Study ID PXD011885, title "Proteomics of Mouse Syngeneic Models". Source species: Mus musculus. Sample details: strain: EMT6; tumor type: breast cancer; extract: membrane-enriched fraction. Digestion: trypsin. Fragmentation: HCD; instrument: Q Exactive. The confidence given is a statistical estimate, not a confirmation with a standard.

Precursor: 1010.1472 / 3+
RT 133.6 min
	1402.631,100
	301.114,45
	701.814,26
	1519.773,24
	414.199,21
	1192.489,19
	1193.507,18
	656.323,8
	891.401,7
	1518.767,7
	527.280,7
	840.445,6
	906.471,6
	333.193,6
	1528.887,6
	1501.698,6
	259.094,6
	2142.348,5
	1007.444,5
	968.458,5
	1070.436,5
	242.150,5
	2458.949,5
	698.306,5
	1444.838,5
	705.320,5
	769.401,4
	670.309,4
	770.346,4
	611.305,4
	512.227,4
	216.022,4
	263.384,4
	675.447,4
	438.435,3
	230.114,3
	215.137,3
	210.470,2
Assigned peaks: y2 = 333.193, y5 = 705.320, y6 = 891.401, y9 = 1192.489, y11 = 1402.631, y11++ = 701.814, y12 = 1501.698, b3 = 301.114, b4 = 414.199, b5 = 527.280, b6 = 656.323, b7 = 769.401, b8 = 840.445, internal TQ = 230.114, internal QI = 242.150
Leading candidate: DGQILELADNTQTQVPLGEDWQDEWK
Confidence: 0.90
Also possible: none close
Chemical formula: C132H198N34O48; Monoisotopic mass: 3027.4098 Da; Error: +3.3 ppm; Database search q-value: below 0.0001; Source protein: Tyrosine-protein kinase receptor UFO (Axl, Q00993)